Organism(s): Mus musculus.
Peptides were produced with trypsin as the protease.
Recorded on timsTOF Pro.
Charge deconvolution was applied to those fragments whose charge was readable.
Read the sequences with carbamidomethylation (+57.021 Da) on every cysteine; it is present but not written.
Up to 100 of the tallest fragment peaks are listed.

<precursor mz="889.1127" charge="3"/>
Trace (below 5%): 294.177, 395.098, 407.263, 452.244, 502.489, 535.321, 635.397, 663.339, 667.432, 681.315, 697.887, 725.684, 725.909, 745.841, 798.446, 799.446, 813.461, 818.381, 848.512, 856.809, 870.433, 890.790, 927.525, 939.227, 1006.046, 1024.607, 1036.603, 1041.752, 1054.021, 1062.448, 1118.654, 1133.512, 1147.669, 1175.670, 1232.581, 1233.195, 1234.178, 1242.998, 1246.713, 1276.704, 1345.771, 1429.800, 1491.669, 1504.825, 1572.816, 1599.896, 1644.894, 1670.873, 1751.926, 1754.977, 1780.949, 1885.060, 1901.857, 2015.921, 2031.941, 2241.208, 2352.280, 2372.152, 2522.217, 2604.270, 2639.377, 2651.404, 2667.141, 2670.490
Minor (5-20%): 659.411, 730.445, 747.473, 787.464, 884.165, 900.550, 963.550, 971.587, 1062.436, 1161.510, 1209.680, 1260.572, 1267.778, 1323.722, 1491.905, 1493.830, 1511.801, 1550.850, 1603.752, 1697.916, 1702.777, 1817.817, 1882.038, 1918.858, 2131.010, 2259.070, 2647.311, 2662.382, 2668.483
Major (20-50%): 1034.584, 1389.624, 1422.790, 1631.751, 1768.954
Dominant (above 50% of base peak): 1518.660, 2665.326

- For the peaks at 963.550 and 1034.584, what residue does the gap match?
  The gap amounts to 71.034; the matching residue is alanine (A) at residue mass 71.037.

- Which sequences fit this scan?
    AFNYHYHEVVEEIADTLVQIFK	99%

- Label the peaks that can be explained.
  y2 294.18, y3 407.26, y4 535.32, y6-17 730.45, y6 747.47, y7 848.51, y8 963.55, y9 1034.58, b8 1062.45, a9 1133.51, y10 1147.67, b9 1161.51, a10 1232.58, b10 1260.57, y11 1276.70, b11 1389.62, y13 1504.83, b12 1518.66, a13 1603.75, b13 1631.75, b14 1702.78, b15 1817.82, b16-17 1901.86, b16 1918.86, b17 2031.94, b18 2131.01, b19 2259.07, b20 2372.15, precursor 2665.33